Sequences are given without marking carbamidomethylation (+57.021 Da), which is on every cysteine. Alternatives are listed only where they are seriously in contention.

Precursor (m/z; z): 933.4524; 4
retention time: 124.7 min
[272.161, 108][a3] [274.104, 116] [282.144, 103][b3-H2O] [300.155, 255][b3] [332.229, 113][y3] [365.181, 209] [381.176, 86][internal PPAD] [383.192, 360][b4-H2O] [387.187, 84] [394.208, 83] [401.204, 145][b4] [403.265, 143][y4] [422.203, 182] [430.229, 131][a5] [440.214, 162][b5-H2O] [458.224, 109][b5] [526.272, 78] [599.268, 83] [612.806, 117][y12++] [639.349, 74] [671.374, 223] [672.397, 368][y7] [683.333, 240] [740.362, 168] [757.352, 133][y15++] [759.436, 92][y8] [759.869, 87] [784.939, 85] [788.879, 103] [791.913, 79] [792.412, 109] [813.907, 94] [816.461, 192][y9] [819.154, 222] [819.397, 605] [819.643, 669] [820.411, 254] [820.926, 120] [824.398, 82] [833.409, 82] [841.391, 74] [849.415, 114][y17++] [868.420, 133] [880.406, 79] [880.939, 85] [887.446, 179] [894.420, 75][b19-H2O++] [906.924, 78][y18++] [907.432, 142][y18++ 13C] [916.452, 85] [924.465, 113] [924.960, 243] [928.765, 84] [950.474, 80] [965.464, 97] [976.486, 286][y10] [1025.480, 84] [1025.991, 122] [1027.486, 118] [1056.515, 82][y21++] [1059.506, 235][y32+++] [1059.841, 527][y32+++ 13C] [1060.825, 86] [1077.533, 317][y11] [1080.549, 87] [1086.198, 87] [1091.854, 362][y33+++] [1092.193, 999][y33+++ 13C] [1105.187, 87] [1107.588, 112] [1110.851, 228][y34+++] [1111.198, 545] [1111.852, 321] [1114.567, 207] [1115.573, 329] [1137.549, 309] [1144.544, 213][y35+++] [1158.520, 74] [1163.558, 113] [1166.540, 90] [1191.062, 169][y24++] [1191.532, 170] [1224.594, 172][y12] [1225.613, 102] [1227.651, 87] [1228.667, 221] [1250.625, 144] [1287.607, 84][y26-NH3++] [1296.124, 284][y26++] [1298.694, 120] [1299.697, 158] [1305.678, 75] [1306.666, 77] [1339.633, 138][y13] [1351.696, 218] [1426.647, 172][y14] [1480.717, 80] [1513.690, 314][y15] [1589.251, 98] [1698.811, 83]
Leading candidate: EGITGPPADSSKPIGPDDAIDALSSDFTCGSPTAAGKK
Certainty: firm
Alternative assignments: nothing close
Molecular formula: C158H252N42O60S; Calculated mass: 3729.7680 Da; Mass error: +3.4 ppm; Share of listed intensity explained: 44%; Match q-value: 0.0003; Protein match: Calpastatin (CAST, P20810); Position in protein: 213-250; Order not fixed by the main ion series: E1-I3, P7-K12, P13-I14, G15-D17, D18-I20, A22-L23, P32-A34, G36-K38
Probably mixed in: SDALETLGFLNHYQMK/2 at m/z 933.96, with 274.10 (b3), 387.19 (b4), 1137.55 (y9), 1480.72 (y12)

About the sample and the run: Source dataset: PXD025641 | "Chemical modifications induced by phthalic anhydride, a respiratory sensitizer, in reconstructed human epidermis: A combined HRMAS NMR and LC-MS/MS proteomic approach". organism=Homo sapiens. The sample: material: reconstructed human epidermis. Proteins were digested with trypsin. The peptides were measured on Q Exactive HF.